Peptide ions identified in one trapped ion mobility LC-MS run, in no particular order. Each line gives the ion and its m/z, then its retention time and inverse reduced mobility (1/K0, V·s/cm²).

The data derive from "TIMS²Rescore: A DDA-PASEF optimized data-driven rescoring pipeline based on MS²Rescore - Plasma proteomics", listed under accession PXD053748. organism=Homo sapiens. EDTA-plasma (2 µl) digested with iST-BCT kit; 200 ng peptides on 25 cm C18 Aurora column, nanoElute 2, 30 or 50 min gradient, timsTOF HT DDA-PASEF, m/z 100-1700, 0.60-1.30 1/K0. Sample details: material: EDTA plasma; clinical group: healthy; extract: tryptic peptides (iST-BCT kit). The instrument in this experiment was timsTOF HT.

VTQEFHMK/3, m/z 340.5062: 15.4 min, 1/K0 0.670
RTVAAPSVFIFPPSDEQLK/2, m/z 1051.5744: 50.5 min, 1/K0 1.241
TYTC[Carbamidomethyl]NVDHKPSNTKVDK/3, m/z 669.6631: 7.5 min, 1/K0 0.860
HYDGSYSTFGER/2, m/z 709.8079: 20.9 min, 1/K0 0.960
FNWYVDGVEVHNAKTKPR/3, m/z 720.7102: 39.1 min, 1/K0 0.990
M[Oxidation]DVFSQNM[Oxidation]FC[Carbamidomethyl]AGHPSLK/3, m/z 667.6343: 43.0 min, 1/K0 0.928
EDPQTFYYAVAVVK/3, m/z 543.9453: 50.4 min, 1/K0 0.830
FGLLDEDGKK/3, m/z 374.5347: 32.6 min, 1/K0 0.744
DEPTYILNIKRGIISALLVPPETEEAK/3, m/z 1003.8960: 51.7 min, 1/K0 1.134
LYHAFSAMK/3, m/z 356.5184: 26.6 min, 1/K0 0.741
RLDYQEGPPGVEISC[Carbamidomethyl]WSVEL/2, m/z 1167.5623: 51.7 min, 1/K0 1.246
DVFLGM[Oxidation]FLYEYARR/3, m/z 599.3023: 51.6 min, 1/K0 0.857
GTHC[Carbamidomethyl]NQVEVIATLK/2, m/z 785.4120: 36.8 min, 1/K0 1.074
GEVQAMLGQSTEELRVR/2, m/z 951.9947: 47.1 min, 1/K0 1.247
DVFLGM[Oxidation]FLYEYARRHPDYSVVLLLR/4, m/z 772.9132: 51.9 min, 1/K0 0.997
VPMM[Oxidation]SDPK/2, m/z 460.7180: 9.7 min, 1/K0 0.791
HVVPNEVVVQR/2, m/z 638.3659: 23.7 min, 1/K0 0.943
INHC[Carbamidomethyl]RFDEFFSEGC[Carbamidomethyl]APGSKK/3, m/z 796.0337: 38.6 min, 1/K0 1.007